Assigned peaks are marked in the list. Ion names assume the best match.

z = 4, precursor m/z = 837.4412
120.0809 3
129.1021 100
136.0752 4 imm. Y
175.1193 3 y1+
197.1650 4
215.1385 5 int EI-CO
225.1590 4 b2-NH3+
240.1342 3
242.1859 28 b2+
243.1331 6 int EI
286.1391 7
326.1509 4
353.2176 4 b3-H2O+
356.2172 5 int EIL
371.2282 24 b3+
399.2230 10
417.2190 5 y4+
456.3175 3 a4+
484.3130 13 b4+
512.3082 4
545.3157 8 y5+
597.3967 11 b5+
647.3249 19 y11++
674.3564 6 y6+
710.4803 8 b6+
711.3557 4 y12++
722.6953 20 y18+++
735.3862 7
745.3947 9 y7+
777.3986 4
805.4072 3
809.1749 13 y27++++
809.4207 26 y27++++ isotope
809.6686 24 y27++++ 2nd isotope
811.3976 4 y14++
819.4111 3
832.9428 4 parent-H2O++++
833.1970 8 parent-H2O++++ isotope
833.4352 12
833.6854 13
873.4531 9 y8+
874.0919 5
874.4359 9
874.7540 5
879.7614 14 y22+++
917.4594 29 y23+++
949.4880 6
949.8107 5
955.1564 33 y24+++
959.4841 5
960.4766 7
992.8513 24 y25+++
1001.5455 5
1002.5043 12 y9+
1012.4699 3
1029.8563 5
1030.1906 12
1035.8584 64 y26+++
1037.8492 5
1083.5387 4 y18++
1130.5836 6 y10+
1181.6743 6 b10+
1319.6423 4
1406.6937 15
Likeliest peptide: LKEILLQVEDERKMAEQYKEQAEKGNAR
Conf.: 99%
Molecular formula: C143H240N42O48S
Mass error: +0.2 ppm
Backbone bonds with an ion: 18 of 27
Taxon: Homo sapiens
Observed mass: 3345.736 Da

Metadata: Sample species: Homo sapiens. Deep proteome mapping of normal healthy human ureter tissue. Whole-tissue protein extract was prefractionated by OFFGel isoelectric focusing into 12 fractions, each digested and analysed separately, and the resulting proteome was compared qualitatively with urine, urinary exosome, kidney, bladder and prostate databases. The sample: run type: fraction series; material: ureter tissue; clinical group: healthy; extract: whole tissue protein extract, OFFGel isoelectric focusing prefractionation, tryptic digest; method: Q Exactive, 120 min reversed-phase gradient, DDA; fraction: OFFGel fraction 9. Enzyme used for proteolysis: trypsin. Peptide fragmentation: HCD.